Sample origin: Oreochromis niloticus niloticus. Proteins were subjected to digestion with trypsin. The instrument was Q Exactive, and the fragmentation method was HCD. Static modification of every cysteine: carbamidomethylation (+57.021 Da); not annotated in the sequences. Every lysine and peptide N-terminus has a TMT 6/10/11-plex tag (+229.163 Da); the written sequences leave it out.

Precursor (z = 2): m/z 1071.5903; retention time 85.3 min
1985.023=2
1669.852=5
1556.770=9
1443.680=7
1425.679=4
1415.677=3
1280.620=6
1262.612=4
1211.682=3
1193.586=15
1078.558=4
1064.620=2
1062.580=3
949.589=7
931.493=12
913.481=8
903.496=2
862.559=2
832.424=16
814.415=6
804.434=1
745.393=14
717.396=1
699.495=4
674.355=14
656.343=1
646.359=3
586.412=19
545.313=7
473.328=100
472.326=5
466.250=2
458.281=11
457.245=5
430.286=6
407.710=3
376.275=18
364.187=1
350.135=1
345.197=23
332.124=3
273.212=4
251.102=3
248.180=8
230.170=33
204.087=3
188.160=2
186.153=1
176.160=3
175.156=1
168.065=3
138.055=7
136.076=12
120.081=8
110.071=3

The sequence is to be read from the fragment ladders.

The precursor at m/z 1071.5903 with charge 2+ has a neutral mass of 2141.166 Da.

y ions read from the C-terminal end; the starting point is water plus a proton (19.018):
y1 376.275: +357.257 = K(+229.16)
y2 473.328: +97.053 = P
y3 586.412: +113.084 = L/I
y4 699.495: +113.083 = L/I
y5 862.559: +163.064 = Y
y6 949.589: +87.030 = S
y7 1064.620: +115.031 = D
y8 1211.682: +147.062 = F
Last y ion to whole peptide (MH+): 930.49 = an unresolved gap

The b series goes from the N-terminus, and its starting value is a proton (1.007):
b1 345.197: +344.190 = D with the terminal +229.16
b2 458.281: +113.084 = L/I
b3 545.313: +87.032 = S
b4 674.355: +129.042 = E
b5 745.393: +71.038 = A
b6 832.424: +87.031 = S
b7 931.493: +99.069 = V
b8 1078.558: +147.065 = F
b9 1193.586: +115.028 = D
b10 1280.620: +87.034 = S
b11 1443.680: +163.060 = Y
b12 1556.770: +113.090 = L/I
b13 1669.852: +113.082 = L/I
Difference between MH+ less water and the last b ion: 454.31 = maybe K(+229.16) + P; order not shown

So the match is DISEASVFDSYILPK, and its mass works out to 2141.166 Da. The steps do not tell L from I, so the letters chosen there are not shown by the ladders.

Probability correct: 0.99
Explained peaks: y2 = 473.33; whole tag = 230.17; b1 = 345.20; y3 = 586.41; y1 = 376.28; b6 = 832.42; b9 = 1193.59; b4 = 674.36; b5 = 745.39; imm. Y = 136.08; b7 = 931.49; b2 = 458.28; b12 = 1556.77; b7-H2O = 913.48; imm. F = 120.08; b3 = 545.31; b11 = 1443.68; y6 = 949.59; b10 = 1280.62; b6-H2O = 814.42; a2 = 430.29; b13 = 1669.85; b8 = 1078.56; b11-H2O = 1425.68; y4 = 699.50; b10-H2O = 1262.61; a4 = 646.36; y8 = 1211.68; precursor-H2O(2+) = 1062.58; internal-SY = 251.10; internal-FDS-H2O = 332.12; a7 = 903.50; y7 = 1064.62; y5 = 862.56; a6 = 804.43; b4-H2O = 656.34; internal-FDS = 350.14; internal-SYI = 364.19; a5 = 717.40